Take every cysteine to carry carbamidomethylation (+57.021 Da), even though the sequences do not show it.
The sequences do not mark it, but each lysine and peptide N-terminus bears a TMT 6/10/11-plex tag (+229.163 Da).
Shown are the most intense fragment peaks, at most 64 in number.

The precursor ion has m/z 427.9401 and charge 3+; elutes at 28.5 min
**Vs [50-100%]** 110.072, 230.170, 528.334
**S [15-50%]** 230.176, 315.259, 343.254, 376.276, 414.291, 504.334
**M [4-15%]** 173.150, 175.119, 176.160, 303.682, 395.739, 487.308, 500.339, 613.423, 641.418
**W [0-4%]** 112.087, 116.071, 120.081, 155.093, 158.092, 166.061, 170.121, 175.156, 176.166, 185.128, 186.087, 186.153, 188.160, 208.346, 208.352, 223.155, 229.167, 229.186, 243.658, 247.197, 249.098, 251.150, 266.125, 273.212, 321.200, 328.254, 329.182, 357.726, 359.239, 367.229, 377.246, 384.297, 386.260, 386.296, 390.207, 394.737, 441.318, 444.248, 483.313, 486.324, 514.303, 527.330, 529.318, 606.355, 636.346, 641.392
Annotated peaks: {"y1 +K": 376.276, "y2 +Q": 504.334, "y3 +H": 641.392, "y3++": 321.200, "b1 +L": 343.254, "b2 +A": 414.291, "b3 +N": 528.334, "b4 +L": 641.418, "y2-H2O": 486.324, "y2-NH3": 487.308, "a1": 315.259, "a2": 386.296, "a3": 500.339, "a4": 613.423, "internal-AN-CO": 158.092, "internal-AN": 186.087, "internal-LH-CO": 223.155, "internal-LH": 251.150, "internal-HQ": 266.125, "imm H": 110.072, "intact tag": 230.170}
Best match: LANLHQK
Probability correct: 99%
Modifications: only the fixed ones
Error: +1.1 ppm
Intensity explained: 80%
Backbone bonds with an ion: 6 of 6
Observed mass: 1280.798 Da
Order not shown by the fragments: none

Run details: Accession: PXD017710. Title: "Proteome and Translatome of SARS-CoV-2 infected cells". The sample under study is from Homo sapiens. Sample details: run type: fraction series; material: cells; fraction: 7. Enzyme used for proteolysis: trypsin. Note that the data were acquired on Q Exactive HF with HCD fragmentation.